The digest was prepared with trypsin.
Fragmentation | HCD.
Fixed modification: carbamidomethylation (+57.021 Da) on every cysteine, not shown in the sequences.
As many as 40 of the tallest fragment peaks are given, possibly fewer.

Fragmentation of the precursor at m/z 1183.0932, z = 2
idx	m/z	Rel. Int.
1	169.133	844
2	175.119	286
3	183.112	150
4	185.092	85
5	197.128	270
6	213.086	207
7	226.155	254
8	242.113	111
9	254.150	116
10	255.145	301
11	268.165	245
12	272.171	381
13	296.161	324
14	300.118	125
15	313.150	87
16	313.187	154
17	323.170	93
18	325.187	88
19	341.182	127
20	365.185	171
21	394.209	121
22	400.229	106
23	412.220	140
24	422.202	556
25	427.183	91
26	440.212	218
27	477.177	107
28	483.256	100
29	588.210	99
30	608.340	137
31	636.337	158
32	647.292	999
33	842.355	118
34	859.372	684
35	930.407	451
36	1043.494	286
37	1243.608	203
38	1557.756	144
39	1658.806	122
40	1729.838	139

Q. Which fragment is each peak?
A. y1 at 175.119; y2 at 272.171; y3 at 400.229; y5 at 647.292; y7 at 859.372; y8 at 930.407; y9 at 1043.494; y11 at 1243.608; y15 at 1557.756; y16 at 1658.806; y17 at 1729.838; b3 at 296.161; b5 at 440.212; b7 at 636.337; y2-NH3 at 255.145; b4-H2O at 365.185; b5-H2O at 422.202; a2 at 197.128; a3 at 268.165; a5 at 412.220; a7 at 608.340; int PD-CO at 185.092; int PD at 213.086; int SGP at 242.113; int GPV at 254.150; int PDS at 300.118; int ASGP at 313.150; int GPVA at 325.187; int SGPV at 341.182; int PVATGG at 483.256; int PDSCQ at 588.210

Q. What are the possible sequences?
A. [Gln->pyro-Glu]-QIASGPVATGGSITVLAPDSCQPR
Match confidence: 0.99

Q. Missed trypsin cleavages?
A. There are none.

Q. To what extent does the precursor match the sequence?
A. We calculate m/z 1183.0945, so the error is -1.1 ppm.